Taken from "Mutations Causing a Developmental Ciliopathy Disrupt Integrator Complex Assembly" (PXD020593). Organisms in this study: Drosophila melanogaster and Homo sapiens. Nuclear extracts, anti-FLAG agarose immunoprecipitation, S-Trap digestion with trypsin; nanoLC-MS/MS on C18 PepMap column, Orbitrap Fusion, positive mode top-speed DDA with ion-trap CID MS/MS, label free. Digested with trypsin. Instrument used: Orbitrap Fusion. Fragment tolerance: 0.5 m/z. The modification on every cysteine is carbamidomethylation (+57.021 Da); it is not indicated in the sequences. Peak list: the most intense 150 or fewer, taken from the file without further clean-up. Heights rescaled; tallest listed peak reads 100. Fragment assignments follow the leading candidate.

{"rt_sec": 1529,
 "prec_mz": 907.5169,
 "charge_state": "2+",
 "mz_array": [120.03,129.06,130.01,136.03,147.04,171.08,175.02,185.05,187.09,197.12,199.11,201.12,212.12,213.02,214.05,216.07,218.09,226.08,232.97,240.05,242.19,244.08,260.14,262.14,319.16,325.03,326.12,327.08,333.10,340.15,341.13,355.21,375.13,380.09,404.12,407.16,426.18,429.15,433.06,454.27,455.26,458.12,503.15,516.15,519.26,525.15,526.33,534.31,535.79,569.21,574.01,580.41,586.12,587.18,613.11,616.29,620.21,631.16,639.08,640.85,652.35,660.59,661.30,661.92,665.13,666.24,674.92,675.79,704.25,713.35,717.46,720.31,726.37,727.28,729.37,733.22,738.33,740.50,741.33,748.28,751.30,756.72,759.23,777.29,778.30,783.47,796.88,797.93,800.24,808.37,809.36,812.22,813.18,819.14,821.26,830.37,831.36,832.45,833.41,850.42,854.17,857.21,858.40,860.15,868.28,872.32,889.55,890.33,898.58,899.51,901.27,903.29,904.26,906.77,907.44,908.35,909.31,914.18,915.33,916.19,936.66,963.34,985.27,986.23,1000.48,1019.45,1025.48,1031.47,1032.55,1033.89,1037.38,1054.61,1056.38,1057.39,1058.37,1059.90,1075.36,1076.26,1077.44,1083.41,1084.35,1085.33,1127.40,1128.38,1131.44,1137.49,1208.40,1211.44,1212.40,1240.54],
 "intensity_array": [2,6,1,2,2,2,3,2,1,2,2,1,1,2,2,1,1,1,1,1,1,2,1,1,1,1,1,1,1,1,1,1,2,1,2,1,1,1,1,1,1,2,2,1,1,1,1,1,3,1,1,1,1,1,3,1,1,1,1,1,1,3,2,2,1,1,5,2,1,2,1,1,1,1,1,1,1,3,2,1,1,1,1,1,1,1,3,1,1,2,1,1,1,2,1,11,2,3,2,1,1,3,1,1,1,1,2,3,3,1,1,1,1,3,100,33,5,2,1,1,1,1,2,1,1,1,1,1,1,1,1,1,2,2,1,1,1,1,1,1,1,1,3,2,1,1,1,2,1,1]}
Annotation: 129.06 (y1-H2O), 147.04 (y1), 214.05 (a2), 218.09 (y2), 242.19 (b2), 333.10 (y3), 355.21 (b3), 404.12 (y4), 454.27 (b4), 503.15 (y5), 569.21 (b5), 616.29 (y6), 729.37 (y7), 783.47 (b7), 898.58 (precursor-H2O²⁺), 1031.47 (y10)
Candidates: {"KLLVDDVQSSLLVADAK": "very likely, 90%"}
Theoretical neutral mass: 1813.0197 Da | Error: -0.2 ppm | Intensity explained: 7% | Neutral mass: 1813.019 Da | Residues the ladder does not order: K1-L2, D6-V7, Q8-S10